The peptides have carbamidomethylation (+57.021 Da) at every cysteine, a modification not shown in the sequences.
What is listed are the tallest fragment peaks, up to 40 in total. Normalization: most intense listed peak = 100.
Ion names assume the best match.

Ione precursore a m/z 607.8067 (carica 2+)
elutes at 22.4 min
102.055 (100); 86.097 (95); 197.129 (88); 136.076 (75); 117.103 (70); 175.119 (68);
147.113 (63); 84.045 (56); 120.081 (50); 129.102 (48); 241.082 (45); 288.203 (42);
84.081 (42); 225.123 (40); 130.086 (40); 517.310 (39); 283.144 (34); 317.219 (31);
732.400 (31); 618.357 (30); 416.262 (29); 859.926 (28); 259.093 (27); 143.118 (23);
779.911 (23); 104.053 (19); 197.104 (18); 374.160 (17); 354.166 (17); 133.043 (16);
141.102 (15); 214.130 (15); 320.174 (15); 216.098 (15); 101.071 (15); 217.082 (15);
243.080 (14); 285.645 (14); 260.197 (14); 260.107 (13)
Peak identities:
  175.119 y1+ +R
  288.203 y2+ +L
  416.262 y3+ +Q
  517.310 y4+ +T
  618.357 y5+ +T
  732.400 y6+ +N
  225.123 b2+ +(pyro)-QL
  354.166 b3+ +E
  84.045 a1+
  197.129 a2+
  86.097 imm. L/I
  101.071 imm. Q
  102.055 imm. E
Ranking:
  (pyro)-QLEENTTQLR	99%
Modified residues: cyclisation to pyroglutamate on the N-terminus
Calculated monoisotopic mass: 1213.5939 Da
Mass error: +4.1 ppm
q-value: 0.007
Order not fixed by the main ion series: Q1-L2

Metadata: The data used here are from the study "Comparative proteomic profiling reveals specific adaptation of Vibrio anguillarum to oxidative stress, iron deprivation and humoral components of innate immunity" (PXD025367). The study examines how the fish pathogen Vibrio anguillarum adapts its proteome to conditions mimicking vibriosis: growth phase, oxidative stress, iron limitation and exposure to salmon serum (complement). Cell pellets and secretomes were profiled by label-free proteomics. The sample: organism: Vibrio anguillarum. Digestion of the proteins employed trypsin. MS/MS on Q Exactive, fragmentation by HCD.